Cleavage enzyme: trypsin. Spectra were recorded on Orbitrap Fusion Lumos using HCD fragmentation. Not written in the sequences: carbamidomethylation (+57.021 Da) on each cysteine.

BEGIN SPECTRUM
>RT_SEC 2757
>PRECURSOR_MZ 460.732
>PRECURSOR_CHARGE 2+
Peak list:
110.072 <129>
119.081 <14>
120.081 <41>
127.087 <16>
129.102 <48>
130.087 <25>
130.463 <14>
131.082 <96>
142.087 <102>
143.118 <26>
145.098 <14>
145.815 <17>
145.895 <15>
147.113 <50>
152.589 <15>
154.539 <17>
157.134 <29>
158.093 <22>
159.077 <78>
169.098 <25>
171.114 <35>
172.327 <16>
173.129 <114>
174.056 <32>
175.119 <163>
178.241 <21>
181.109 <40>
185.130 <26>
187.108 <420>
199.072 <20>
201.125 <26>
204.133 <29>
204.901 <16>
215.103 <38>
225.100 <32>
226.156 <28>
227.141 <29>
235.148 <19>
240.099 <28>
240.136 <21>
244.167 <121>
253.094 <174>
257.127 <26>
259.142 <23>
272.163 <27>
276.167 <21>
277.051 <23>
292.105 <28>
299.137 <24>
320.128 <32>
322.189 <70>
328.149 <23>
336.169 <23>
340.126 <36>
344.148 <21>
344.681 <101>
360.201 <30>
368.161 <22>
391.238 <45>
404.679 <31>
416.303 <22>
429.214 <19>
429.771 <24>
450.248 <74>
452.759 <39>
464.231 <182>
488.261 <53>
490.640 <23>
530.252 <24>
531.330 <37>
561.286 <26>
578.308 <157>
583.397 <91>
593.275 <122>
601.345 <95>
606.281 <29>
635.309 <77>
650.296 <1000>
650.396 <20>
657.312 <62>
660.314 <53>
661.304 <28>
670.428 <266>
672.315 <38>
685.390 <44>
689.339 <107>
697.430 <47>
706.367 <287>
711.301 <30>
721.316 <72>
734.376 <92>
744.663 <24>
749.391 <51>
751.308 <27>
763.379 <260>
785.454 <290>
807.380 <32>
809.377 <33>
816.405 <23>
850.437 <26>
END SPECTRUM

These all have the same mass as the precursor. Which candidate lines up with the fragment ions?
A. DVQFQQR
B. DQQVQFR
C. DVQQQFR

C = DVQQQFR. Tally of matched b and y ions: 4 for A, 3 for B and 6 for C.

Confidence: 0.95
Fragment assignments:
120.081	F immonium
158.093	y(1)-NH3
175.119	y(1)
187.108	a(2)
215.103	b(2)
322.189	y(2)
450.248	y(3)
561.286	y(4)-NH3
578.308	y(4)
689.339	y(5)-NH3
706.367	y(5)
Likely co-fragmented peptide: SAIGEGMTR/2 at m/z 461.23, with b(2) 159.077, b(3) 272.163, y(2) 276.167, y(4) 464.231, y(5) 593.275, y(6) 650.296, y(7) 763.379